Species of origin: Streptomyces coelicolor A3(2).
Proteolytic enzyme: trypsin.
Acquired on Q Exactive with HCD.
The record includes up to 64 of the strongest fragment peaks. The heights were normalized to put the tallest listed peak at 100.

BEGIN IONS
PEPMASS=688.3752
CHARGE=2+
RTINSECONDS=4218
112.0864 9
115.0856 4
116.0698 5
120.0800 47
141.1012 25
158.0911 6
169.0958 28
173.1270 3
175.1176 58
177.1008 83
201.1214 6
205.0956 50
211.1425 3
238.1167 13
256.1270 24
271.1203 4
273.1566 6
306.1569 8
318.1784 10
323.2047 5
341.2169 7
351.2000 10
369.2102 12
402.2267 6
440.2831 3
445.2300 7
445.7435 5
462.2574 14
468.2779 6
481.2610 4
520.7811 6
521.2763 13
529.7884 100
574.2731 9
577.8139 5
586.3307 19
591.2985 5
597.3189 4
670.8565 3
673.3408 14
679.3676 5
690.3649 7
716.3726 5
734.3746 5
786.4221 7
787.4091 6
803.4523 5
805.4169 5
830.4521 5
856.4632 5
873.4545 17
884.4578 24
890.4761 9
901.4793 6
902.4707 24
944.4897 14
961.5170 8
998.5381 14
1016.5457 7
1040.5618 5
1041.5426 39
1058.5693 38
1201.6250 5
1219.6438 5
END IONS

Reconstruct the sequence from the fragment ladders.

With a charge of 2+, the precursor at m/z 688.3752 amounts to 1374.736 Da as a neutral molecule.

y fragments, read from the C-terminus, starting with one water and one proton (19.018):
y1 175.1176: +156.0998 = R
y3 462.2574: +287.1398 = a gap that fits M + R, or T + W (order open)
y4 591.2985: +129.0411 = E
y5 690.3649: +99.0664 = V
y6 803.4523: +113.0874 = L/I
y7 890.4761: +87.0238 = S
y8 961.5170: +71.0409 = A
y9 1058.5693: +97.0523 = P
The gap from the last y ion to the whole peptide (MH+) is 317.17, which corresponds to a gap, not read here

b ladder (N-terminus first), start = proton (1.007):
b2 205.0956: +204.0883 = a gap that fits F + G (order open)
b3 318.1784: +113.0828 = L/I
b ion 1201.6250: +883.4466 = a gap, not read here
Taking water and the last b ion from MH+ leaves 156.11 = R

Sequence with mass gaps: <gap 204.0883>LPASLVE<gap 287.1398>R. L = Leu or Ile.

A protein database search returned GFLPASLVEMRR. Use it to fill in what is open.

204.0883 Da is GF, whose residues add up to 204.090.
287.1398 Da is MR, whose residues add up to 287.142.
The peptide's calculated mass is 1374.744 Da.

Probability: 0.99
Ion assignments: 175.12 (y1 +R), 462.26 (y3 +MR), 591.30 (y4 +E), 690.36 (y5 +V), 803.45 (y6 +L), 402.23 (y6²⁺), 890.48 (y7 +S), 445.74 (y7²⁺), 961.52 (y8 +A), 481.26 (y8²⁺), 1058.57 (y9 +P), 529.79 (y9²⁺), 586.33 (y10²⁺ +L), 205.10 (b2 +GF), 318.18 (b3 +L), 1201.63 (b11), 158.09 (y1-NH3), 445.23 (y3-NH3), 574.27 (y4-NH3), 673.34 (y5-NH3), 786.42 (y6-NH3), 873.45 (y7-NH3), 944.49 (y8-NH3), 1040.56 (y9-H2O), 1041.54 (y9-NH3), 520.78 (y9-H2O²⁺), 521.28 (y9-NH3²⁺), 577.81 (y10-NH3²⁺), 177.10 (a2), 679.37 (precursor-H2O²⁺), 141.10 (PA-CO internal), 169.10 (PA internal), 173.13 (SL-CO internal), 201.12 (SL internal), 211.14 (LP internal), 238.12 (PAS-H2O internal), 256.13 (PAS internal), 369.21 (LPAS internal), 468.28 (PASLV internal), 597.32 (PASLVE internal), 112.09 (immonium R-NH3), 120.08 (immonium F)